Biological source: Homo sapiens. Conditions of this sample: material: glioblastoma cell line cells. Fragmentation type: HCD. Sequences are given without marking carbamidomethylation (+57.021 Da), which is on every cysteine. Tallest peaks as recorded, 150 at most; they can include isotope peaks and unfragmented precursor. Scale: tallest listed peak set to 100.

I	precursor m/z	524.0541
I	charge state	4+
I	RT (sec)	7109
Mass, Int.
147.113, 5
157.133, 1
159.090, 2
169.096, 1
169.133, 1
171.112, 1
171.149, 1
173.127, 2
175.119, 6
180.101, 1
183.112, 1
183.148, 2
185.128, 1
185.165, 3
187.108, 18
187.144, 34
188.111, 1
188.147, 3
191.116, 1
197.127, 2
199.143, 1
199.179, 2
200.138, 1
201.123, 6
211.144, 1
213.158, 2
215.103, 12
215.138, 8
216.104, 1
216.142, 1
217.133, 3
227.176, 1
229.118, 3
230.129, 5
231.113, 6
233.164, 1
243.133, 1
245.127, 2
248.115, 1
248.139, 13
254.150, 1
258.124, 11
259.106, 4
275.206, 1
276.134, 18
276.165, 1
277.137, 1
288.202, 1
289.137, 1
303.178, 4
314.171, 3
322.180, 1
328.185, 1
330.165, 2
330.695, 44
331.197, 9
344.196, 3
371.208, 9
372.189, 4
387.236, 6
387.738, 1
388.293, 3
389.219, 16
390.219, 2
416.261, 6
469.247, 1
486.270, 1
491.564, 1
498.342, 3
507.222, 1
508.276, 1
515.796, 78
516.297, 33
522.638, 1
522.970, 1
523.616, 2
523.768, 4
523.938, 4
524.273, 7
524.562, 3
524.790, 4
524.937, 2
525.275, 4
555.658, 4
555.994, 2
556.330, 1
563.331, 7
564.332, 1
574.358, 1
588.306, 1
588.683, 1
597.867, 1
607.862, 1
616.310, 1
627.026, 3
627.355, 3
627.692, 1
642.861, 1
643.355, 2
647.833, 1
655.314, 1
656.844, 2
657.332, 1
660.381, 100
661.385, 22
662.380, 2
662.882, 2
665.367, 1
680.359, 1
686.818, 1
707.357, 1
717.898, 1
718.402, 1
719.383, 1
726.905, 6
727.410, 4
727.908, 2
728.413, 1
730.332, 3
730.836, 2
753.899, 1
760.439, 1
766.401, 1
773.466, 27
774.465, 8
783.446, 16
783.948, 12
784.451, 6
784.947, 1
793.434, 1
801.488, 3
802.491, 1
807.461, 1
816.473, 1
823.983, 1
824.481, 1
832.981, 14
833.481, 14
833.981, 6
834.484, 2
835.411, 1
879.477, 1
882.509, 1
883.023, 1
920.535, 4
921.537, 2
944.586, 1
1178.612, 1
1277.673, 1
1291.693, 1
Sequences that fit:
#1 TLDVVLEEHLKEIADLKK (99%)
Mods: none
Formula: C94H161N23O30
Error: +4.4 ppm
Explained intensity: 22%
Backbone bonds with an ion: 13 of 17
Protein's organism: Homo sapiens
Observed mass: 2092.187 Da
Order not shown by the fragments: T1-L2, H9-L10, E12-I13, A14-D15
Peak labels: y1 (147.113) | y2 (275.206) | y3 (388.293) | y5 (574.358) | y7 (816.473) | y8 (944.586) | y10^2 (597.867) | y11^2 (662.380) | y12^2 (726.905) | y13^2 (783.446) | y14^2 (832.981) | y14^3 (555.658) | y15^2 (882.509) | y15^3 (588.683) | y16^3 (627.026) | b2 (215.138) | b3 (330.165) | y12-H2O^2 (717.898) | y14-H2O^2 (823.983) | b2-H2O (197.127) | a2 (187.144) | a2 13C (188.147) | b2 13C (216.142) | y14^3 13C (555.994) | y14^3 13C2 (556.330) | y16^3 13C (627.355) | y16^3 13C2 (627.692) | y11^2 13C (662.882) | y12-H2O^2 13C (718.402) | y12^2 13C (727.410) | y12^2 13C2 (727.908) | y12^2 13C3 (728.413) | y13^2 13C (783.948) | y13^2 13C2 (784.451) | y13^2 13C3 (784.947) | y14-H2O^2 13C (824.481) | y14^2 13C (833.481) | y14^2 13C2 (833.981) | y14^2 13C3 (834.484)